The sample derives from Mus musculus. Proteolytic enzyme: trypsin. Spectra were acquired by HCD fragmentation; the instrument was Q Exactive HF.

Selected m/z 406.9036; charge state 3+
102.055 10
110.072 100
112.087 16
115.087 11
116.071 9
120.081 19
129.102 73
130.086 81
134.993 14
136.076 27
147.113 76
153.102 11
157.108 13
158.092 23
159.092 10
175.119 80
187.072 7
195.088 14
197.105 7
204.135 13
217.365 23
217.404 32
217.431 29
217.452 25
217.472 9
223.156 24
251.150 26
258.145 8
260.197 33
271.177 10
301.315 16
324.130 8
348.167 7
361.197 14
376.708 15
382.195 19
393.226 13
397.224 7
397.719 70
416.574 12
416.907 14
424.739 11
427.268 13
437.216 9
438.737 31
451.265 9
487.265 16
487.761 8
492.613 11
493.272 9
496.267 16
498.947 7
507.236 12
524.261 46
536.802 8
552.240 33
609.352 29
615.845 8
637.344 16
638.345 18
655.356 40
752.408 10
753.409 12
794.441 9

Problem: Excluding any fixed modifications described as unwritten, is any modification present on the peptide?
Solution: None.

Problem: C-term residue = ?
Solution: Lysine (K)

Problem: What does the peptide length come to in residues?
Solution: Residues: 11.

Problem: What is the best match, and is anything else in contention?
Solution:
1. HLDGPSRIPVK, probability 0.99

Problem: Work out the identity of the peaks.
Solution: 110.072 is imm. H, 112.087 is imm. R-NH3, 129.102 is y1-H2O, 130.086 is y1-NH3, 147.113 is y1, 223.156 is a2, 251.150 is b2, 348.167 is b3-H2O, 382.195 is b7 2+, 427.268 is y8 2+, 438.737 is b8 2+, 487.265 is b9 2+, 536.802 is b10 2+